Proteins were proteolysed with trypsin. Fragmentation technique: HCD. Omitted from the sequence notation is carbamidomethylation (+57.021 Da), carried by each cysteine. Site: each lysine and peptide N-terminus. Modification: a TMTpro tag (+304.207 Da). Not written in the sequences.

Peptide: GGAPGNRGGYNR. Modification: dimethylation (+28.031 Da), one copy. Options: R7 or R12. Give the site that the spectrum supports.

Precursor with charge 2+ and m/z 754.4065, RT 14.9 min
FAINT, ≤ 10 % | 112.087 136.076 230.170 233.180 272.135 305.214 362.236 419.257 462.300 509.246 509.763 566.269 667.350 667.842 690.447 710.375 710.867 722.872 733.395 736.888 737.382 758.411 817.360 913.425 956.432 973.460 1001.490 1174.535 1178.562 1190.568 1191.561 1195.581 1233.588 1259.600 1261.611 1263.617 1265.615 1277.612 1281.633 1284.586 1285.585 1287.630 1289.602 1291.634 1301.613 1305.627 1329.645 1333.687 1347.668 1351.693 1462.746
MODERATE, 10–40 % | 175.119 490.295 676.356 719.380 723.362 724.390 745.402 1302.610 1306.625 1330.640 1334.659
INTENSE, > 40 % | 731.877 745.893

Take y_1 at 175.119, y_5 at 566.269 and b_11 at 1333.687: this evidence fits R7 and not R12. With the modification at R7, the peptide reads GGAPGNR[Dimethyl]GGYNR.

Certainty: high, 90%
What each peak is: 745.893 = precursor-NH3++; 490.295 = b_3; 175.119 = y_1; 745.402 = precursor-H2O++; 566.269 = y_5; 1333.687 = b_11; 462.300 = a_3; 112.087 = Imm-R-NH3; 509.763 = y_9++; 419.257 = b_2; 272.135 = y_2-NH3; 362.236 = b_1; 667.350 = b_11++; 758.411 = b_6; 136.076 = Imm-Y; 1001.490 = y_9-NH3; 305.214 = whole tag; 509.246 = y_4